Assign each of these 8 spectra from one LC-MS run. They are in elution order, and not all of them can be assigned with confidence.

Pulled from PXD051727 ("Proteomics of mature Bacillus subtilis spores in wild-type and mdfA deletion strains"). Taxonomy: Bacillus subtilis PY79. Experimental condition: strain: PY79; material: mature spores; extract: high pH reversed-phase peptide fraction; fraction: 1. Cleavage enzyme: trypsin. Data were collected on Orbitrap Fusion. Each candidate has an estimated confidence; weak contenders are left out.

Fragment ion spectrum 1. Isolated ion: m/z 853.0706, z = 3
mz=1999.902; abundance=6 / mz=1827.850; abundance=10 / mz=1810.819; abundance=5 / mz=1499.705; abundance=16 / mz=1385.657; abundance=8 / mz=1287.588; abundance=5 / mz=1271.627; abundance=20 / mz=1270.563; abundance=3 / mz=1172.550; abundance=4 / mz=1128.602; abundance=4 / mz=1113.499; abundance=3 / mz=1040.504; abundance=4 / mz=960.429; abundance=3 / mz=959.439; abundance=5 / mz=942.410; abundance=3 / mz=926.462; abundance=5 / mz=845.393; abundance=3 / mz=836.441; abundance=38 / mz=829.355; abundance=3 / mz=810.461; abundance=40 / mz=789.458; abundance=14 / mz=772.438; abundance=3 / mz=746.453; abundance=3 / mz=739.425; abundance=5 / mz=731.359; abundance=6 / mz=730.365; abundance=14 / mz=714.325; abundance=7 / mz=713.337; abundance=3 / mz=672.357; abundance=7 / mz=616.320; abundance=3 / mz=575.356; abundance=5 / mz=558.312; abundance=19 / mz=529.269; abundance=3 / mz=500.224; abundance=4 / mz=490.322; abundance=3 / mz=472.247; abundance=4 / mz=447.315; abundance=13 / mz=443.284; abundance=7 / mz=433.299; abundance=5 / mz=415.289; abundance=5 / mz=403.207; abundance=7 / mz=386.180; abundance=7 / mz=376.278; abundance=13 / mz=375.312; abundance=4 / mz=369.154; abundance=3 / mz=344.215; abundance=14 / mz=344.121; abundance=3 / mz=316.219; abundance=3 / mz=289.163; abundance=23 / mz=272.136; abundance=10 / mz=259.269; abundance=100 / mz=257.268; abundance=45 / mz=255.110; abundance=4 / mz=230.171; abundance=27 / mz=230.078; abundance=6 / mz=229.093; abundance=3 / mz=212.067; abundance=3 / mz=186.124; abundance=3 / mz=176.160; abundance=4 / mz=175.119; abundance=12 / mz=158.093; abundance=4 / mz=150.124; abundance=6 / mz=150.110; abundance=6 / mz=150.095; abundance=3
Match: [+229.1629]-NVN[+0.9840]NRDNVDNNVNDNVNNNR, very high, 98%
Ions assigned:
175.119 y(1) +R
289.163 y(2) +N
403.207 y(3) +N
616.320 y(5) +VN
730.365 y(6) +N
845.393 y(7) +D
959.439 y(8) +N
1172.550 y(10) +NV
1999.902 y(17)
344.215 b(1) +[+229.1629]-N
443.284 b(2) +V
558.312 b(3) +N[+0.9840]
672.357 b(4) +N
472.247 b(6)^2 +RD
529.269 b(7)^2 +N
1271.627 b(9) +VD
1385.657 b(10) +N
1499.705 b(11) +N
1827.850 b(14) +VND
158.093 y(1)-NH3
272.136 y(2)-NH3
386.180 y(3)-NH3
500.224 y(4)-NH3
713.337 y(6)-NH3
942.410 y(8)-NH3
926.462 b(6)-NH3
1040.504 b(7)-NH3
1810.819 b(14)-NH3
316.219 a(1)
415.289 a(2)
344.121 DNN internal
230.171 whole tag

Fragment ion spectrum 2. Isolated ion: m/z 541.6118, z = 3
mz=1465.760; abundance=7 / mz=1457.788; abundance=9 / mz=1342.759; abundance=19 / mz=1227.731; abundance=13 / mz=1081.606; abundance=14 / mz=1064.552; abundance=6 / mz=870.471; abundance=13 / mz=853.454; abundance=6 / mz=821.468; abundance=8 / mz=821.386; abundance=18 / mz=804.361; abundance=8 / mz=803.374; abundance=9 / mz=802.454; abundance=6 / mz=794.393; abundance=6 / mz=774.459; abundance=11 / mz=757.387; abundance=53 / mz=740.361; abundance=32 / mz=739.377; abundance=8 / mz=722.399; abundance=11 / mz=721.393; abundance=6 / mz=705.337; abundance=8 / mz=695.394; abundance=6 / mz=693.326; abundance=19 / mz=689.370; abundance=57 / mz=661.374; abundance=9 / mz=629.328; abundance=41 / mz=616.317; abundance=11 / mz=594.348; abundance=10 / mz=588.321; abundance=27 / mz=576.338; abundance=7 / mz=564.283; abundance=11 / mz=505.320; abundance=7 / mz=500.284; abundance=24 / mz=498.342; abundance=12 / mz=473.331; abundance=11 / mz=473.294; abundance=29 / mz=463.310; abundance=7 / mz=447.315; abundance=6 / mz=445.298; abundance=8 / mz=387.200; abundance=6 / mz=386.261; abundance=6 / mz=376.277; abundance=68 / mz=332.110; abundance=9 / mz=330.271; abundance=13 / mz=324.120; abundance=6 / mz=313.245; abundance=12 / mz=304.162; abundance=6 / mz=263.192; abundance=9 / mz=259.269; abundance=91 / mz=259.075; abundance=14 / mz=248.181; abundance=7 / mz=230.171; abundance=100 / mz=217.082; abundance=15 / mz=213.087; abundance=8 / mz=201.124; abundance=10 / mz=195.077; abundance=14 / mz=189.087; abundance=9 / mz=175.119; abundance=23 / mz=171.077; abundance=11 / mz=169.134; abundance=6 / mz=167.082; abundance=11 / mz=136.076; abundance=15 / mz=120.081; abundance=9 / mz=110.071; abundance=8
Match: TDDK[+229.1629]IQELM[+15.9949]ER, very high, 99%
Ions assigned:
175.119 y(1) +R
304.162 y(2) +E
564.283 y(4) +LM[+15.9949]
693.326 y(5) +E
821.386 y(6) +Q
217.082 b(2) +TD
332.110 b(3) +D
689.370 b(4) +K[+229.1629]
802.454 b(5) +I
387.200 y(3)-CH4SO
500.284 y(4)-CH4SO
629.328 y(5)-CH4SO
757.387 y(6)-CH4SO
803.374 y(6)-H2O
804.361 y(6)-NH3
870.471 y(7)-CH4SO
1227.731 y(8)-CH4SO
1342.759 y(9)-CH4SO
1457.788 y(10)-CH4SO
189.087 a(2)
661.374 a(4)
774.459 a(5)
230.171 whole tag

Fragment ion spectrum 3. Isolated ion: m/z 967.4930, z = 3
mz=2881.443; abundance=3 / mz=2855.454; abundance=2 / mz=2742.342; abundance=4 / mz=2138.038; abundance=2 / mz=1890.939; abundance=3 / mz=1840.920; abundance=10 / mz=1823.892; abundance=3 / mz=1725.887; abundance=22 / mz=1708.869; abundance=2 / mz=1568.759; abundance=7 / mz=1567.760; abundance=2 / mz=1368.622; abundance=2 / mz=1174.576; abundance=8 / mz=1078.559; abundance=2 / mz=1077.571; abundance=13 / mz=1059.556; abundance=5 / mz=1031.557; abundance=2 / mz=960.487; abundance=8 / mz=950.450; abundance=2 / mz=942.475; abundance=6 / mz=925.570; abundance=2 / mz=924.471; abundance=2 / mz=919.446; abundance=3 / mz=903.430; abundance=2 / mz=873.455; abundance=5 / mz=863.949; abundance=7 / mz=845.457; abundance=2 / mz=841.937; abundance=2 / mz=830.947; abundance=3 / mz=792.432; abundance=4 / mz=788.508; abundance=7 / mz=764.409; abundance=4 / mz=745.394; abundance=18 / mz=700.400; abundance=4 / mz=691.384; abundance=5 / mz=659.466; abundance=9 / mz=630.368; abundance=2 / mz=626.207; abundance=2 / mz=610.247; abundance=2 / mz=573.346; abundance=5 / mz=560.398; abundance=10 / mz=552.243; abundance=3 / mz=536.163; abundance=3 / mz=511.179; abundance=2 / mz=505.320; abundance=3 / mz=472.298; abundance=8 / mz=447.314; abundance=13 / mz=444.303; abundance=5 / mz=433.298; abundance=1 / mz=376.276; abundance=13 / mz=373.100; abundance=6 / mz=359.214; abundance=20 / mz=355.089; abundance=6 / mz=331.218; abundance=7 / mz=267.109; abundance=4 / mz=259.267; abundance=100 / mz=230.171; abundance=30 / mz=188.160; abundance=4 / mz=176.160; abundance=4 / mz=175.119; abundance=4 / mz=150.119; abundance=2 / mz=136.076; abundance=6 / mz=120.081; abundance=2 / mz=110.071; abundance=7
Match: [+229.1629]-EITGDQSVN[+0.9840]GITYVDRETGEEK[+229.1629] isolated at M+1, high, 90%
Ions assigned:
376.276 y(1) +K[+229.1629]
505.320 y(2) +E
691.384 y(4) +GE
792.432 y(5) +T
1077.571 y(7) +RE
1725.887 y(13)
1840.920 y(14) +N[+0.9840]
359.214 b(1) +[+229.1629]-E
472.298 b(2) +I
573.346 b(3) +T
630.368 b(4) +G
745.394 b(5) +D
873.455 b(6) +Q
960.487 b(7) +S
1059.556 b(8) +V
1174.576 b(9) +N[+0.9840]
1708.869 y(13)-NH3
1823.892 y(14)-NH3
2138.038 y(17)-NH3
942.475 b(7)-H2O
331.218 a(1)
444.303 a(2)
845.457 a(6)
1031.557 a(8)
136.076 Y immonium
230.171 whole tag

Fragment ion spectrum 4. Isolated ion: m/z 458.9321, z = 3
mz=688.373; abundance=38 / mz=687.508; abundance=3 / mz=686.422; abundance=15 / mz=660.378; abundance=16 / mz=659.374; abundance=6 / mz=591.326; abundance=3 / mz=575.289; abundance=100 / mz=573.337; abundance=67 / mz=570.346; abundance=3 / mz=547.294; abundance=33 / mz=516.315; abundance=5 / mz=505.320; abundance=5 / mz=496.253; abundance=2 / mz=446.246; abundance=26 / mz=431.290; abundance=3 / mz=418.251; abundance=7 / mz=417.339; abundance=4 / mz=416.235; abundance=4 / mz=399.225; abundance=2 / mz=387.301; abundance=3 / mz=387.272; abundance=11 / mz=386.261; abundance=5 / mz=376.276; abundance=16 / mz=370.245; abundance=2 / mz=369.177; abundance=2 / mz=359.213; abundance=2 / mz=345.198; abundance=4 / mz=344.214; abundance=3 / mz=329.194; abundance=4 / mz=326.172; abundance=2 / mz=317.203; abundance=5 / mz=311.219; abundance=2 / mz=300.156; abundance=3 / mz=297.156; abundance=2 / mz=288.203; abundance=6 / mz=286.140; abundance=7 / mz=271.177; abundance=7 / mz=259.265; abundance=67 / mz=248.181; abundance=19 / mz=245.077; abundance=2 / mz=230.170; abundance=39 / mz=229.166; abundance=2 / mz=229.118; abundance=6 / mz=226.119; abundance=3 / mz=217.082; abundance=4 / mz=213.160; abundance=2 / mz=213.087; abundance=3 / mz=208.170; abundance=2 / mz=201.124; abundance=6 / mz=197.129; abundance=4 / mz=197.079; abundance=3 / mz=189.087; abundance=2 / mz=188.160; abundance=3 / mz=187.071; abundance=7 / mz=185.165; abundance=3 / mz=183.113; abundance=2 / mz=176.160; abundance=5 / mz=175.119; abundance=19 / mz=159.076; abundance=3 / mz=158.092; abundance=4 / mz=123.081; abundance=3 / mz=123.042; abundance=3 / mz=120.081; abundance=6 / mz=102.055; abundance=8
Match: [+229.1629]-SEELIGEVLR isolated at M+1, very high, 99%
Ions assigned:
175.119 y(1) +R
288.203 y(2) +L
387.272 y(3) +V
516.315 y(4) +E
573.337 y(5) +G
686.422 y(6) +I
317.203 b(1) +[+229.1629]-S
446.246 b(2) +E
575.289 b(3) +E
688.373 b(4) +L
158.092 y(1)-NH3
271.177 y(2)-NH3
370.245 y(3)-NH3
418.251 a(2)
547.294 a(3)
660.378 a(4)
159.076 GE-CO internal
185.165 VL-CO internal
187.071 GE internal
201.124 EV-CO internal
213.160 VL internal
229.118 EV internal
286.140 GEV internal
300.156 IGE internal
399.225 IGEV internal
102.055 E immonium
230.170 whole tag

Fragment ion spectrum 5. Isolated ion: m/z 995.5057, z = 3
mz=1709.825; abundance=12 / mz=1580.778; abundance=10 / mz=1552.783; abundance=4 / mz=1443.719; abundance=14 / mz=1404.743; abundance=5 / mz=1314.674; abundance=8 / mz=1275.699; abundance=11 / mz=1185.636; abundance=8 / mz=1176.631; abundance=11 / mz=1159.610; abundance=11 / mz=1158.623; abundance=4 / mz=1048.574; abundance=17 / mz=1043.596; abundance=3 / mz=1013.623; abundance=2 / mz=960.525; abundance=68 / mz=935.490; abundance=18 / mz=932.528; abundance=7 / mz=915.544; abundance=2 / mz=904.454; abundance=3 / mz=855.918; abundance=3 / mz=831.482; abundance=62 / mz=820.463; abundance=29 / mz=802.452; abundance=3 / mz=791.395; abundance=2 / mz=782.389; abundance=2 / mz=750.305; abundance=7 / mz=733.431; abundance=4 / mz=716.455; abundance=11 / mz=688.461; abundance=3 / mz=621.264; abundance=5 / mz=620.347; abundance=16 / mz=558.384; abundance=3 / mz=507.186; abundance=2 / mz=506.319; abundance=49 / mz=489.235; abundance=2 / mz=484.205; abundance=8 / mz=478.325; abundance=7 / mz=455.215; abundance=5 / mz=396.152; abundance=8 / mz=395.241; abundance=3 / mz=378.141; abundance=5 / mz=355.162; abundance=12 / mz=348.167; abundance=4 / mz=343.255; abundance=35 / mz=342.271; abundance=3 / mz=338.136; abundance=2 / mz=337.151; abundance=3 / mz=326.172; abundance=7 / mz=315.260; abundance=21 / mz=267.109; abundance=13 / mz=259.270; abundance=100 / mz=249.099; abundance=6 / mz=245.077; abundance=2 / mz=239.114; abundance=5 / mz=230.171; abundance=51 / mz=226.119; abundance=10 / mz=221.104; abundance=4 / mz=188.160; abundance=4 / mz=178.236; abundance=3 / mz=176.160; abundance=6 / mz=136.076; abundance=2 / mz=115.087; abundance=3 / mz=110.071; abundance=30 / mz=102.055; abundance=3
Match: [+229.1629]-IYPLDEPQEEHEVQLN[+0.9840]SLK[+229.1629]ED, very high, 99%
Ions assigned:
620.347 y(3) +K[+229.1629]ED
733.431 y(4) +L
820.463 y(5) +S
935.490 y(6) +N[+0.9840]
1048.574 y(7) +L
1176.631 y(8) +Q
1275.699 y(9) +V
1404.743 y(10) +E
343.255 b(1) +[+229.1629]-I
506.319 b(2) +Y
716.455 b(4) +PL
831.482 b(5) +D
960.525 b(6) +E
1185.636 b(8) +PQ
1314.674 b(9) +E
1443.719 b(10) +E
1580.778 b(11) +H
1709.825 b(12) +E
245.077 y(2)-H2O
802.452 y(5)-H2O
1158.623 y(8)-H2O
1159.610 y(8)-NH3
315.260 a(1)
478.325 a(2)
688.461 a(4)
932.528 a(6)
1552.783 a(11)
226.119 PQ internal
239.114 EH-CO internal
249.099 EH-H2O internal
267.109 EH internal
326.172 PLD internal
337.151 EPQ-H2O internal
355.162 EPQ internal
378.141 EEH-H2O internal
396.152 EEH internal
455.215 PLDE internal
484.205 EPQE internal
489.235 YPLD internal
558.384 SLK[+229.1629] internal
621.264 PQEEH internal
750.305 PQEEHE internal
102.055 E immonium
110.071 H immonium
136.076 Y immonium
230.171 whole tag

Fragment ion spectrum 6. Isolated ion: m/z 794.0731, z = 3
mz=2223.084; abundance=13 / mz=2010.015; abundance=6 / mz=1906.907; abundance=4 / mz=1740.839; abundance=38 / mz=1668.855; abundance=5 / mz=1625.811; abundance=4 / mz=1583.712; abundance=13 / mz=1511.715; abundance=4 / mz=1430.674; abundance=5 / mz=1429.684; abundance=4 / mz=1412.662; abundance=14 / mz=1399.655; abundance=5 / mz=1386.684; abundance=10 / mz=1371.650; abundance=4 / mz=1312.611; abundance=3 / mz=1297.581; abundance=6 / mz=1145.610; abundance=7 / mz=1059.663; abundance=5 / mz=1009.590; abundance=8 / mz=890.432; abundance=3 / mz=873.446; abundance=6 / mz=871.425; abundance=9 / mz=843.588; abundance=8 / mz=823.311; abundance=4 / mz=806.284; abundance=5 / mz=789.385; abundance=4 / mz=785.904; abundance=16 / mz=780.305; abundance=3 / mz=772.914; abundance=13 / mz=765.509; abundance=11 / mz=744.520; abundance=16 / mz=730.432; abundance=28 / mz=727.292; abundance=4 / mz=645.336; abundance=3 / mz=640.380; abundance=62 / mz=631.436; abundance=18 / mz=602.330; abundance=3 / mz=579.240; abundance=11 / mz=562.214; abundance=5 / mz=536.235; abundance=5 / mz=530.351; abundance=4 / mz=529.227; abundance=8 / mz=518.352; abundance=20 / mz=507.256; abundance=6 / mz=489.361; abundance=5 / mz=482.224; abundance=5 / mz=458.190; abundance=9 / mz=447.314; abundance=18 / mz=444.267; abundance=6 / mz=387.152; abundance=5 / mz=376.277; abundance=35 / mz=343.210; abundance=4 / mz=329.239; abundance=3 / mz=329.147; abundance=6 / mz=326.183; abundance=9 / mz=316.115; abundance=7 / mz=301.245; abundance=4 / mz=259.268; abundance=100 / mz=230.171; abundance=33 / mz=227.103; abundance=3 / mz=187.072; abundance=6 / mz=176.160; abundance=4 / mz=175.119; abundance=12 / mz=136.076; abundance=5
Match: [+229.1629]-VDESETVTAESILDPSLPAR plus a sodium ion in place of a proton (+21.982 Da), site not determined, low, 45%; or [+229.1629]-VDESETVTAESLLDPSLPAR with a sodium ion in place of a proton (+21.982 Da); the site is not settled, low, 45%
Ions assigned (first sequence):
175.119 y(1) +R
343.210 y(3) +PA
640.380 y(6) +PSL
329.239 b(1) +[+229.1629]-V
444.267 b(2) +D
789.385 b(5) +ESE
890.432 b(6) +T
1312.611 b(10)
1399.655 b(11) +S
1625.811 b(13) +IL
1740.839 b(14) +D
326.183 y(3)-NH3
1906.907 b(16)-H2O
301.245 a(1)
1371.650 a(11)
230.171 whole tag

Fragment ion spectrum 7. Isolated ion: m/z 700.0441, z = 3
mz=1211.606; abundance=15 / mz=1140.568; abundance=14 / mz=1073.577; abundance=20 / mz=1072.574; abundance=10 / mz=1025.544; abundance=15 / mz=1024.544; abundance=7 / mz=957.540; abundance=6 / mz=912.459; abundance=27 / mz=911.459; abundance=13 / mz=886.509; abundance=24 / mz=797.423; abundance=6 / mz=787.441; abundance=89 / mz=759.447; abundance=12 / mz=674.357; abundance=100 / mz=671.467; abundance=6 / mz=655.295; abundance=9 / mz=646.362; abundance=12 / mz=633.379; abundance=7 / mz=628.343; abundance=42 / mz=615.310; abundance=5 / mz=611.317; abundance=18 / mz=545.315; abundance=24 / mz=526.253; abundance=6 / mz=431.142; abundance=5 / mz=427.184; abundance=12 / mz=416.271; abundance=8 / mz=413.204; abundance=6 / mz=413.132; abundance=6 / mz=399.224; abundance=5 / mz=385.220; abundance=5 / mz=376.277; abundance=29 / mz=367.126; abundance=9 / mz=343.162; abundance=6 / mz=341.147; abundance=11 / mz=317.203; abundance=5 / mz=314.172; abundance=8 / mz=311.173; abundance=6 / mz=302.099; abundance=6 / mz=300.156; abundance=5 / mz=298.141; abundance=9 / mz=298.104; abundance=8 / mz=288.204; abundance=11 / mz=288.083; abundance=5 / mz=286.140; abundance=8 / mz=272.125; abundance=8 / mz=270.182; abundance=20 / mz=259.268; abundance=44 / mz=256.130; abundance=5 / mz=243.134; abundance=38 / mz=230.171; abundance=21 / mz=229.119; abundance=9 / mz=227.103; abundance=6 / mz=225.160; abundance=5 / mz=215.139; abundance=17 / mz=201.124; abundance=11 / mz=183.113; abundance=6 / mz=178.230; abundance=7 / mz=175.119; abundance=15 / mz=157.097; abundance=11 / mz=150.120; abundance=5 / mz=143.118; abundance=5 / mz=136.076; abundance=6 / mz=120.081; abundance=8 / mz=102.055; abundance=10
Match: [+229.1629]-SVEELVADLN[+0.9840]AVPENIR, high, 85%
Ions assigned:
175.119 y(1) +R
288.204 y(2) +I
628.343 y(5) +PEN
317.203 b(1) +[+229.1629]-S
416.271 b(2) +V
545.315 b(3) +E
674.357 b(4) +E
787.441 b(5) +L
886.509 b(6) +V
957.540 b(7) +A
1072.574 b(8) +D
385.220 y(3)-NH3
611.317 y(5)-NH3
646.362 a(4)
759.447 a(5)
286.140 VAD internal
300.156 ADL internal
341.147 PEN internal
399.224 LVAD internal
102.055 E immonium
230.171 whole tag

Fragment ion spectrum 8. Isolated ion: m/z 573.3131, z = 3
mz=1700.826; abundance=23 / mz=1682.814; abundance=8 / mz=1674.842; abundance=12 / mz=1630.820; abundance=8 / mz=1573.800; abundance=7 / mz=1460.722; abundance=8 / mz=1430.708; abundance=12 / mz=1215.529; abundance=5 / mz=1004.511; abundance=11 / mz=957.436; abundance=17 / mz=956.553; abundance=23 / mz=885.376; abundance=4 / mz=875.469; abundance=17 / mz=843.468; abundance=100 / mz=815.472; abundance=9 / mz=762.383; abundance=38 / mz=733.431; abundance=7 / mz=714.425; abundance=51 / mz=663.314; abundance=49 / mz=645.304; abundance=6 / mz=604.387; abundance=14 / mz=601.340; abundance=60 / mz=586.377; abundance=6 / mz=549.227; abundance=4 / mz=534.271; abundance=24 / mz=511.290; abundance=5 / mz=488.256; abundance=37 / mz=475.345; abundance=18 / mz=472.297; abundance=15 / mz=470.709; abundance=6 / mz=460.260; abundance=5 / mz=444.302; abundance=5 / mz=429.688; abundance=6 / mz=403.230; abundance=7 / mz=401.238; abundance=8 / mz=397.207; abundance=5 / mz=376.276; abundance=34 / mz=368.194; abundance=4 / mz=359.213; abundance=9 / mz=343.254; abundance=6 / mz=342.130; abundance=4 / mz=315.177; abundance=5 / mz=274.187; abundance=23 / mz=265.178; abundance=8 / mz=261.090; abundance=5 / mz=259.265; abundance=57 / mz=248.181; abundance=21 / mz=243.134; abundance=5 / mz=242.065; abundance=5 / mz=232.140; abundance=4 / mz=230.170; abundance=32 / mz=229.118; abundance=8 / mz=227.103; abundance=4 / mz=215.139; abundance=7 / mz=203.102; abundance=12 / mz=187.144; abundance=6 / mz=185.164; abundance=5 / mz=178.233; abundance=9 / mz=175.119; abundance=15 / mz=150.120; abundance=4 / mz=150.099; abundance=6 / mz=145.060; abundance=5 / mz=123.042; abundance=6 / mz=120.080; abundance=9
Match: [+229.1629]-EELLELVEMEVR, very high, 99%
Ions assigned:
175.119 y(1) +R
274.187 y(2) +V
403.230 y(3) +E
534.271 y(4) +M
663.314 y(5) +E
762.383 y(6) +V
875.469 y(7) +L
1004.511 y(8) +E
359.213 b(1) +[+229.1629]-E
488.256 b(2) +E
601.340 b(3) +L
714.425 b(4) +L
843.468 b(5) +E
956.553 b(6) +L
645.304 y(5)-H2O
460.260 a(2)
815.472 a(5)
215.139 EL-CO internal
229.118 VE internal
243.134 EL internal
261.090 EM internal
230.170 whole tag